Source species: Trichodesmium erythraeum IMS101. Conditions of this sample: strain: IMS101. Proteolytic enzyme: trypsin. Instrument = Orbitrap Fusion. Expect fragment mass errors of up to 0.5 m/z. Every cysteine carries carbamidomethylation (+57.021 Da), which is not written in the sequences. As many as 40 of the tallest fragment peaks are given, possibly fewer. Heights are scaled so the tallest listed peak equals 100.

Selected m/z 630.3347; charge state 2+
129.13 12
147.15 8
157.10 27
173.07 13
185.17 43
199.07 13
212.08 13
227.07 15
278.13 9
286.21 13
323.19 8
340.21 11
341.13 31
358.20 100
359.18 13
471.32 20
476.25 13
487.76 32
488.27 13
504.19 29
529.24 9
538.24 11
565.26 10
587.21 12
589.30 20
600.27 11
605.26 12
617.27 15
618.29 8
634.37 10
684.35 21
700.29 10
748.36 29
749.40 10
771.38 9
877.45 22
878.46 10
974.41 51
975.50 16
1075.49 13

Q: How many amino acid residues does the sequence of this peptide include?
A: Its length is 11 residues.

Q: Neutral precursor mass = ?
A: In daltons, 1258.655, from (m/z − 1.00728) × 2.

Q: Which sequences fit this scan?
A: IATPENYLPNK
Chance of being right: 99%

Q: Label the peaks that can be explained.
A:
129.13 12 y1-H2O
147.15 8 y1
157.10 27 a2
173.07 13 ?
185.17 43 b2
199.07 13 ?
212.08 13 ?
227.07 15 ?
278.13 9 ?
286.21 13 b3
323.19 8 ?
340.21 11 y3-H2O
341.13 31 y3-NH3
358.20 100 y3
359.18 13 y3 iso1
471.32 20 y4
476.25 13 ?
487.76 32 y8^2
488.27 13 ?
504.19 29 ?
529.24 9 ?
538.24 11 y9^2
565.26 10 ?
587.21 12 ?
589.30 20 ?
600.27 11 ?
605.26 12 ?
617.27 15 ?
618.29 8 ?
634.37 10 y5
684.35 21 ?
700.29 10 ?
748.36 29 y6
749.40 10 y6 iso1
771.38 9 b7-H2O
877.45 22 y7
878.46 10 y7 iso1
974.41 51 y8
975.50 16 y8 iso1
1075.49 13 y9

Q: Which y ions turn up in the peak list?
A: y1, y3, y4, y5, y6, y7, y8 and y9.

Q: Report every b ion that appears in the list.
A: b2 and b3.